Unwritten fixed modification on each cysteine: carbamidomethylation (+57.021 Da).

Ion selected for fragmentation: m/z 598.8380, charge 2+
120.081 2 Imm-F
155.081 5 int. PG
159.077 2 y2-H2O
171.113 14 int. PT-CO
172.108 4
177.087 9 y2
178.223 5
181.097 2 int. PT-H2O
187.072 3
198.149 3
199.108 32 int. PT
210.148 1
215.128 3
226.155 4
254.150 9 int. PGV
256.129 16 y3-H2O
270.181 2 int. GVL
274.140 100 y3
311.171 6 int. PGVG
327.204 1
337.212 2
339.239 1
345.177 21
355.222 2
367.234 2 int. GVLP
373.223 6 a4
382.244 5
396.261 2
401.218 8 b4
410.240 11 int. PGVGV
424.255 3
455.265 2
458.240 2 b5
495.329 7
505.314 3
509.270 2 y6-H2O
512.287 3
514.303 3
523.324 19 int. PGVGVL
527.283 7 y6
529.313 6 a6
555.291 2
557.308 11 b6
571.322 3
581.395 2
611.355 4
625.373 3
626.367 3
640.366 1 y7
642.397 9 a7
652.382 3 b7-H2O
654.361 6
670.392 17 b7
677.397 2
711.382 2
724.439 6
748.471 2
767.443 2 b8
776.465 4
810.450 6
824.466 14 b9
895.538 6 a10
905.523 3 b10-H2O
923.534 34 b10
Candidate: FPGVGVLPGVPTG
Probability correct: 0.99
Calculated monoisotopic mass: 1195.6601 Da | Precursor error: +1.1 ppm | Bonds covered: 8 of 12 | Protein match: Elastin (ELN, P15502) | Location: 160-172 | Taxon: Homo sapiens | Measured neutral mass: 1195.661 Da | Residues the ladder does not order: F1-V4, T12-G13

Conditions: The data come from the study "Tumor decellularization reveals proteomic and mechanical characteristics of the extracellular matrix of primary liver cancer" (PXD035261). This sample is of Homo sapiens origin. For digestion, trypsin was used. The measurements used Orbitrap Fusion Lumos as the mass spectrometer and HCD for fragmentation.